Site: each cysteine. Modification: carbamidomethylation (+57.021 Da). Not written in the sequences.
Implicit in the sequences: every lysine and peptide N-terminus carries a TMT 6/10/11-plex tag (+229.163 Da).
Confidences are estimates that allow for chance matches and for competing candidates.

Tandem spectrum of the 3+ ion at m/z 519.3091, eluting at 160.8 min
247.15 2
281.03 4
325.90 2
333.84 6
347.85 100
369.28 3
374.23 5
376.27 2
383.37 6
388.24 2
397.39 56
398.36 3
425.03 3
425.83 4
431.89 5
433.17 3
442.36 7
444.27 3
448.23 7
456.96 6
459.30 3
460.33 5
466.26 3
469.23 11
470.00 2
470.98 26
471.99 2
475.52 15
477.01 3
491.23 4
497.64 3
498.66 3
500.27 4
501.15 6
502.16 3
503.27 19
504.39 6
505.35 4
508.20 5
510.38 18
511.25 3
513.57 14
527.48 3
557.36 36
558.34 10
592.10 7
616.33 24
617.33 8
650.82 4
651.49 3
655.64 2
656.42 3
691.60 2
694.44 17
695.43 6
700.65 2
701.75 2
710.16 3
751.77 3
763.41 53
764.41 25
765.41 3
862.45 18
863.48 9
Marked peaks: 374.23 y3, 503.27 y4, 616.33 y5, 763.41 y6, 862.45 y7, 500.27 y8²⁺, 444.27 b2, 557.36 b3, 694.44 b4, 347.85 b4²⁺, 397.39 b5²⁺, 470.98 b6²⁺, 513.57 parent-H2O³⁺, 504.39 y4 13C, 558.34 b3 13C, 617.33 y5 13C, 695.43 b4 13C, 764.41 y6 13C, 863.48 y7 13C
Leading candidate: TILHVFLEQAR
Assignment confidence: almost certain
Mods: only the fixed ones
Molecular formula: C69[13C]4H119N18[15N]O18
Calculated mass: 1554.9085 Da
Precursor error: -1.9 ppm
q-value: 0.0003
From protein: Long-chain fatty acid transport protein 2 (Slc27a2, P97524)
Species: Rattus norvegicus
Observed mass: 1554.905 Da

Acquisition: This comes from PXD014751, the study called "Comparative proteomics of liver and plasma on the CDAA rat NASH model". The sample was taken from Rattus norvegicus. The protease used was trypsin. Instrument: Orbitrap Fusion Lumos; fragmentation: CID. Expect fragment mass errors of up to 0.5 m/z.